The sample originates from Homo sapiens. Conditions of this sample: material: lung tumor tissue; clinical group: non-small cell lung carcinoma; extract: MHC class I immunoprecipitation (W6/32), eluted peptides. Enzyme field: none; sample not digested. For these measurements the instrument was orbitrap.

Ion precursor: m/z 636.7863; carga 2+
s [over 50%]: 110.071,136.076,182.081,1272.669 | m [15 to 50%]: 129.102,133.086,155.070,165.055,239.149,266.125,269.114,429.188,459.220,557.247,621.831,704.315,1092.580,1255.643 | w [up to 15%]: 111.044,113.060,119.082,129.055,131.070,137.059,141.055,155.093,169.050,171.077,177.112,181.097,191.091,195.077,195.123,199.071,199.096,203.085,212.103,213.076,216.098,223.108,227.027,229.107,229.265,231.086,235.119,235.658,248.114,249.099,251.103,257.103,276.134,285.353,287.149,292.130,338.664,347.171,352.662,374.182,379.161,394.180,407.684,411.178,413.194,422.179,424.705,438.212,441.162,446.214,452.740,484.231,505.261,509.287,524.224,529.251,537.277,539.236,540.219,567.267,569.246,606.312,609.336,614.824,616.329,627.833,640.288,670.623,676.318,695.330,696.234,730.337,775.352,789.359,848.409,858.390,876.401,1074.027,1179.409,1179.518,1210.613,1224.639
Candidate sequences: {"YQHQFATQSY": "99%"}
Modified residues: none
Formula: C58H77N15O18
Precursor mass error: +0.7 ppm
Matched intensity: 38%
Cleavages seen: 8 of 9
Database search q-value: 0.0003
Precursor neutral mass: 1271.558 Da
Order not shown by the fragments: Y1-Q2
Ion assignments: 110.071 = immonium H; 136.076 = immonium Y; 182.081 = y1; 251.103 = y2-H2O; 269.114 = y2; 292.130 = b2; 347.171 = QFA internal; 352.662 = b5^2; 379.161 = y3-H2O; 411.178 = b3-H2O; 413.194 = HQF internal; 429.188 = b3; 484.231 = HQFA internal; 529.251 = a4; 539.236 = b4-H2O; 540.219 = b4-NH3; 557.247 = b4; 676.318 = a5; 704.315 = b5; 775.352 = b6; 848.409 = a7; 858.390 = b7-H2O; 876.401 = b7